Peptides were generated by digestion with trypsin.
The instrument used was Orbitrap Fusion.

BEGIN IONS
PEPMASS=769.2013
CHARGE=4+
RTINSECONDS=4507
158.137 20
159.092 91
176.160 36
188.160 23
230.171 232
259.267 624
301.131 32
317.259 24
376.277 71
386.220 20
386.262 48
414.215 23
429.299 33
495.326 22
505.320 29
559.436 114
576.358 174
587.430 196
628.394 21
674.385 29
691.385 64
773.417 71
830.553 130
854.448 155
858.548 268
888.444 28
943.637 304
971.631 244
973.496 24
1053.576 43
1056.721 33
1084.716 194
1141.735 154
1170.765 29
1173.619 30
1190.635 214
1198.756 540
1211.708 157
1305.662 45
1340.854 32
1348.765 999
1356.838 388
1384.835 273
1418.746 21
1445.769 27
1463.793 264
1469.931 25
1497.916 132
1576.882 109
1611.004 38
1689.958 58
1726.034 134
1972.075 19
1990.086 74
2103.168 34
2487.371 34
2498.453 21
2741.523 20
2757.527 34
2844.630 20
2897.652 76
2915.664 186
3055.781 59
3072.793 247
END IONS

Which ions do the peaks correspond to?
159.092 = imm W, 230.171 = whole tag, 301.131 = internal-GGW, 376.277 = y1, 386.262 = b3^2, 414.215 = internal-LGGW, 495.326 = internal-HK[TMT6plex], 505.320 = y2, 559.436 = a1, 576.358 = y3, 587.430 = b1, 691.385 = y4, 773.417 = internal-N[Deamidated]HK[TMT6plex]Y, 830.553 = a4, 854.448 = y5, 858.548 = b4, 943.637 = a5, 971.631 = b5, 1056.721 = a6, 1084.716 = b6, 1141.735 = b7, 1170.765 = a8, 1198.756 = b8, 1211.708 = y6, 1348.765 = y7, 1356.838 = a9, 1384.835 = b9, 1463.793 = y8, 1469.931 = a10, 1497.916 = b10, 1576.882 = y9, 1611.004 = b11, 1689.958 = y10, 1726.034 = b12, 1972.075 = y13-18, 1990.086 = y13, 2103.168 = y14, 2487.371 = y18, 2498.453 = b16

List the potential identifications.
1. [TMT6plex]-K[TMT6plex]PSSILGGWIIN[Deamidated]HK[TMT6plex]YDAEK[TMT6plex] (99%)

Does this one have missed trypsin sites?
1 left uncut: after K14.